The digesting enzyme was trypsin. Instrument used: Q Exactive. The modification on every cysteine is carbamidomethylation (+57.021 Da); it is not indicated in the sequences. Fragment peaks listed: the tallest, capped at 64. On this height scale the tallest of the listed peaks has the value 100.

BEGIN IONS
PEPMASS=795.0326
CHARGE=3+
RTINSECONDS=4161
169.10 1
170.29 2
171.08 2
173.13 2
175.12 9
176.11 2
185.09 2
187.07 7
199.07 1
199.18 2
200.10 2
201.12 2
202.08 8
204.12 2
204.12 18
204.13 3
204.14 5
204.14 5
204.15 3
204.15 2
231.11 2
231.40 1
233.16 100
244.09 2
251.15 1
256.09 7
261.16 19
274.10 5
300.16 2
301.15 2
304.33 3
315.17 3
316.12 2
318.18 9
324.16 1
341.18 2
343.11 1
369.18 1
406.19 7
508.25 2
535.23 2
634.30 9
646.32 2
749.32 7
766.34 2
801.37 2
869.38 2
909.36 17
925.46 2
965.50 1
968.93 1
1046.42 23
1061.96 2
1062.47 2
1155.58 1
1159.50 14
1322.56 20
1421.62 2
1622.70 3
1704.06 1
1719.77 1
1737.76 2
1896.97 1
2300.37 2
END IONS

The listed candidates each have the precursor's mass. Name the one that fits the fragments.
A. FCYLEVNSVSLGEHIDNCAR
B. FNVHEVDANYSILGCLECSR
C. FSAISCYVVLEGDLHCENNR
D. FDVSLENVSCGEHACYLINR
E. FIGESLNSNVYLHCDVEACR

Best fit: E
Tally of matched b and y ions: 2 for A, 2 for B, 1 for C, 1 for D and 14 for E.

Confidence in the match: 99%
Annotation: 175.12 y1 | 406.19 y3 | 535.23 y4 | 634.30 y5 | 749.32 y6 | 909.36 y7 | 1046.42 y8 | 1159.50 y9 | 1322.56 y10 | 1421.62 y11 | 1622.70 y13 | 1061.96 y18²⁺ | 261.16 b2 | 318.18 b3 | 233.16 a2 | 173.13 int SL-CO | 187.07 int GE | 201.12 int SL | 202.08 int NS | 251.15 int LH | 256.09 int GES-H2O | 274.10 int GES | 300.16 int IGE | 301.15 int SNV | 315.17 int SLN | 316.12 int NSN | 1062.47 y18²⁺ 13C